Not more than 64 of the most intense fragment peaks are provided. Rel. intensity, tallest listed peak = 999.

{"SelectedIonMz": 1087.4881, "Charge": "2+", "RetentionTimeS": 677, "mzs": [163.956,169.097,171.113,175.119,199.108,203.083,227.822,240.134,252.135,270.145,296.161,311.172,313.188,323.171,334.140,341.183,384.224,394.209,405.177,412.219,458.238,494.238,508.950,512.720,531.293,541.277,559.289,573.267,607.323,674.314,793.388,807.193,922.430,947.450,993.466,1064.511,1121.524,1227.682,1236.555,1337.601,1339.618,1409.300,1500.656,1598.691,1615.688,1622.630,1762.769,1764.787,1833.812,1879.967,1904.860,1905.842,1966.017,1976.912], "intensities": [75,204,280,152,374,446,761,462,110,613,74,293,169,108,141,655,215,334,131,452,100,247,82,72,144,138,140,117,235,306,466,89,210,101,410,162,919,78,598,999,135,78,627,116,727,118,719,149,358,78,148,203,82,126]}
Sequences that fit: {"TPAAAFDYTDGAAEGEISMTR": "near certain, 99%"}
Chemical formula: C92H140N24O35S; Precursor mass error: -0.8 ppm; Explained intensity: 80%; Bonds covered: 16 of 20; Observed mass: 2172.962 Da; Residues whose order the peaks leave open: T1-P2, G15-E16, S18-T20
Annotated peaks:
- internal-PA, 169.097
- a2, 171.113
- y1, 175.119
- b2, 199.108
- internal-PAA, 240.134
- b3-H2O, 252.135
- b3, 270.145
- internal-PAAA, 311.172
- a4, 313.188
- b4-H2O, 323.171
- internal-AFD, 334.140
- b4, 341.183
- a5, 384.224
- b5-H2O, 394.209
- internal-AAFD, 405.177
- b5, 412.219
- internal-PAAAF, 458.238
- y4, 494.238
- a6, 531.293
- b6-H2O, 541.277
- b6, 559.289
- internal-PAAAFD, 573.267
- y5, 607.323
- b7, 674.314
- y7, 793.388
- y8, 922.430
- y9, 993.466
- y10, 1064.511
- y11, 1121.524
- y12, 1236.555
- y13, 1337.601
- y14, 1500.656
- y15, 1615.688
- y16, 1762.769
- y17, 1833.812

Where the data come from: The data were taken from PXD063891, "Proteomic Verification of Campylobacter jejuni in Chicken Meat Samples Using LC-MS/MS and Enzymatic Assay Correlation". For digestion, trypsin was used. What were the spectra measured on? Orbitrap Exploris 240.